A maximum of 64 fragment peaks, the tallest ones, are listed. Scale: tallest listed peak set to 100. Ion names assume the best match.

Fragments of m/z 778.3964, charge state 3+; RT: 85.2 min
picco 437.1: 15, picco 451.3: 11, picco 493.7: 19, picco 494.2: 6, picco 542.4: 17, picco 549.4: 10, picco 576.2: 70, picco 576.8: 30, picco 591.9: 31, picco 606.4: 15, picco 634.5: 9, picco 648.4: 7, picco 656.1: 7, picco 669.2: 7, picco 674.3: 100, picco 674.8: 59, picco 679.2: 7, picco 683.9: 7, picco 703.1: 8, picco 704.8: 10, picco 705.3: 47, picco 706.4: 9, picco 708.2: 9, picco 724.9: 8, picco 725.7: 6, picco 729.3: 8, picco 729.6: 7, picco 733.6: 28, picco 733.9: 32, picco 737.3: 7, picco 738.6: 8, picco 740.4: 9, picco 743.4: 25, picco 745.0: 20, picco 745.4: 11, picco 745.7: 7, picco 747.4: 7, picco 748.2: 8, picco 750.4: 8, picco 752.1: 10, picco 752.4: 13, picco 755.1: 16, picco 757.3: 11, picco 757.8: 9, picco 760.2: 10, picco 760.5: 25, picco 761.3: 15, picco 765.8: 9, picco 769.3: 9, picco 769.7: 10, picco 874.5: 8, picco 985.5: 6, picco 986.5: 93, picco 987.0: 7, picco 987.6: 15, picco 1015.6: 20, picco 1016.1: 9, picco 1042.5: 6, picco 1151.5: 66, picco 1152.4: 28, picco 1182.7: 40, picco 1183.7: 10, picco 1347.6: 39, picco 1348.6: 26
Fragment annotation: y10(2+) = 576.2, b8(2+) = 591.9, b2 = 606.4, y12(2+) = 674.3, y6-17 = 679.2, b3 = 705.3, b3+i = 706.4, b6 = 986.5, b16-18(2+) = 1042.5, y10 = 1151.5, y10+i = 1152.4, b8 = 1182.7, b8+i = 1183.7, y12 = 1347.6, y12+i = 1348.6
Peptide matches: {"(tmtpro)-WDVAPLPVPDDQAETYGR": "toss-up, 60%", "anything else": "toss-up, 40%"}

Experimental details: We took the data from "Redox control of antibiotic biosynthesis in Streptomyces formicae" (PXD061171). The sample is from Streptomyces formicae. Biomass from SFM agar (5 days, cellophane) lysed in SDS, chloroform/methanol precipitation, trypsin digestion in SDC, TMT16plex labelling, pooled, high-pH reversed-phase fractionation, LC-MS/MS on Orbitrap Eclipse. Experimental condition: material: whole-cell biomass; medium: SFM agar; time: 5 days growth. The enzyme used for digestion was trypsin. Data were collected with CID fragmentation on Orbitrap Eclipse. Low-resolution MS/MS; allow 0.5 m/z on fragment masses.